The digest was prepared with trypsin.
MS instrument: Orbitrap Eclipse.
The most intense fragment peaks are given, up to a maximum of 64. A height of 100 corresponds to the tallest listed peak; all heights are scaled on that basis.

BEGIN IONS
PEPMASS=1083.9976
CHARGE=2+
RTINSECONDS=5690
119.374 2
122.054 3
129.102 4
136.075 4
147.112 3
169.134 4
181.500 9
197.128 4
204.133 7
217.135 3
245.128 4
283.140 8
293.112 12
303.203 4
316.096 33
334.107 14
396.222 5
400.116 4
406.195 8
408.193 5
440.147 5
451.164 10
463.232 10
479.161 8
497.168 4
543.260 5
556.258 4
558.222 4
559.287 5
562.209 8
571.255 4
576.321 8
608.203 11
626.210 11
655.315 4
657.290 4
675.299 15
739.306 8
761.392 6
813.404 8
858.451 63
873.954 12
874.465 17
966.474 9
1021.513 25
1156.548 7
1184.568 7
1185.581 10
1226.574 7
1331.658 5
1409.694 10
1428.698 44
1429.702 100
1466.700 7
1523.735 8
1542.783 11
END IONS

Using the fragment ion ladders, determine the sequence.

The precursor ion at m/z 1083.9976 carries charge 2+, so its neutral mass is 2165.981 Da.

We read the y series from the C-terminus, starting from water plus a proton (19.018):
y1 147.112: +128.094 = K
y2 204.133: +57.021 = G
y3 303.203: +99.070 = V
y4 463.232: +160.029 = C(+57.02)
y5 576.321: +113.089 = L/I
y7 761.392: +185.071 = a gap consistent with A + N, or G + Q
y8 858.451: +97.059 = P
y9 1021.513: +163.062 = Y
y10 1184.568: +163.055 = Y
y12 1428.698: +244.130 = a gap consistent with F + P, or L/I + M
Between the last y ion and the whole peptide (MH+): 738.29 = residues not identified by this step

Stepping through the b ions from the N-terminus, beginning from a proton (1.007):
b 334.107: +333.100 = a gap consistent with M(+15.99) + W
b 497.168: +163.061 = Y
b 626.210: +129.042 = E
b 739.306: +113.096 = L/I

From these steps alone: {333.100}YEL{244.130}YYP{185.071}LC(cam)VGK. Mass does not tell L from I, so L stands for either.

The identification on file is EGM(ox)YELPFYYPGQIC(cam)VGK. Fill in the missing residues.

EGM(ox) accounts for the 333.100 gap (calc. 333.099).
PF accounts for the 244.130 gap (calc. 244.121).
GQ accounts for the 185.071 gap (calc. 185.080).
Its calculated mass is 2165.980 Da, and the precursor gives 2165.981.

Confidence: 99%
Fragment matches:
y(8): 858.451
y(12): 1428.698
b(3)-H2O: 316.096
y(9): 1021.513
b(6)-CH4SO: 675.299
b(3): 334.107
int(YE): 293.112
b(5): 626.210
b(5)-H2O: 608.203
y(10) M+1: 1185.581
y(4): 463.232
b(4)-H2O: 479.161
b(6): 739.306
int(YEL): 406.195
int(PGQ): 283.140
y(5): 576.321
y(2): 204.133
y(10): 1184.568
y(7): 761.392
y(5)-NH3: 559.287
int(PGQI): 396.222
y(11): 1331.658
int(M(ox)YE): 440.147
int(PFY): 408.193
int(PGQIC(cam)): 556.258
int(PFYY): 571.255
b(4): 497.168
imm. Y: 136.075
y(3): 303.203
int(PF): 245.128
y(1)-H2O: 129.102
y(1): 147.112
int(PF-CO): 217.135